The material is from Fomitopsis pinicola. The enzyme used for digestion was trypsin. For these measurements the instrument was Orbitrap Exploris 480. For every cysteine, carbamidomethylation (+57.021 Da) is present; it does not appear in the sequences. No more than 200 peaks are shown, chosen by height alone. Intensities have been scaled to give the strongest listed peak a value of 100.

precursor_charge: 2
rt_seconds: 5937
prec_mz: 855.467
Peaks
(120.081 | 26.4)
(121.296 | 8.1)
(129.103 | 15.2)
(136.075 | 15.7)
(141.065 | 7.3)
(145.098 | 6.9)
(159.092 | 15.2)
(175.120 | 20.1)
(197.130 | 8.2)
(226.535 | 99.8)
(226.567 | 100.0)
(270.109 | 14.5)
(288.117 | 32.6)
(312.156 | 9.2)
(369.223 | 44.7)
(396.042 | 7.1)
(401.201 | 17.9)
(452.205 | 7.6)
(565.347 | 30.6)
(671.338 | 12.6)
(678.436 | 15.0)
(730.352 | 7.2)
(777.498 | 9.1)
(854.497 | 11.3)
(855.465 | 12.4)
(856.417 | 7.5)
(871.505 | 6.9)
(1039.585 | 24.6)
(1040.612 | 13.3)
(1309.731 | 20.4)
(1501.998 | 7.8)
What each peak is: 120.081 = imm(F) | 175.120 = y1 | 197.130 = internal PV | 270.109 = b3-H2O | 288.117 = b3 | 369.223 = y3 | 401.201 = b4 | 565.347 = y5 | 671.338 = b7 | 678.436 = y6 | 777.498 = y7 | 855.465 = parent^2 | 1039.585 = y9 | 1309.731 = y12
ID: [+42.0106]-SSALGNVFDVIPVPPR
Conf.: 99%
Alternative assignments: nothing close
Calculated mass: 1708.9148 Da; Share of listed intensity explained: 45%; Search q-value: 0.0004; Protein: NAD-binding protein (FOMPIDRAFT_137299, S8DXV9); Precursor neutral mass: 1708.919 Da